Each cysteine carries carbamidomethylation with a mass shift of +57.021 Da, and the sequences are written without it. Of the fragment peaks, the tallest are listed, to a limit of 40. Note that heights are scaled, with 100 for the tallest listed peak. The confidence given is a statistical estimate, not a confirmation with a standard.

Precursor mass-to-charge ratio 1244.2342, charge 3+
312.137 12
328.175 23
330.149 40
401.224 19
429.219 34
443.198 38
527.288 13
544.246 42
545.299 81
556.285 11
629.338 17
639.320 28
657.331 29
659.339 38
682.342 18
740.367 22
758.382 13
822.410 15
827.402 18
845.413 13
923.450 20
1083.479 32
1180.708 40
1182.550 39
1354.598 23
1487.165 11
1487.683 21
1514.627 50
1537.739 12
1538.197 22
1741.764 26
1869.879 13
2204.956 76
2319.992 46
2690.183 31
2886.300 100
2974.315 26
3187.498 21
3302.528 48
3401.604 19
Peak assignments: {"y5": 545.299, "y6": 659.339, "y7": 822.410, "y8": 923.450, "y9": 1083.479, "y10": 1182.550, "y12": 1354.598, "y13": 1514.627, "y15": 1741.764, "y16": 1869.879, "y19": 2204.956, "y20": 2319.992, "y24": 2690.183, "y26": 2886.300, "y27^2+": 1487.165, "y29": 3187.498, "y30": 3302.528, "y31": 3401.604, "b3": 330.149, "b4": 429.219, "b5": 544.246, "b6": 657.331, "b7": 758.382, "b8": 845.413, "y5-H2O": 527.288, "b3-H2O": 312.137, "b6-H2O": 639.320, "b7-H2O": 740.367, "b8-H2O": 827.402, "a4": 401.224, "a6": 629.338, "int. PMVD": 443.198, "int. PMVDL": 556.285}
Peptide: TPMVDLTSPVLGEAN[+0.9840]GYDKNICGDVCTYNPTEAK (prob. 95%)
Elemental formula: C158H248N40O58S3; Explained intensity: 87%; Organism: Streptomyces rimosus; Observed mass: 3729.681 Da; Order not shown by the fragments: T1-M3, P9-V10, L11-A14, G16-D18, N20-I21, G23-D24, P30-K34

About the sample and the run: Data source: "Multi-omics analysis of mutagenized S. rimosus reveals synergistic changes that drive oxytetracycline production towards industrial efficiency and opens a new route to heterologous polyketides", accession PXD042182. The sample was obtained from Streptomyces rimosus subsp. rimosus. Cleaved with trypsin. Instrument of acquisition: Q Exactive HF. Where isotope peaks gave a fragment's charge, it was converted to its singly charged m/z.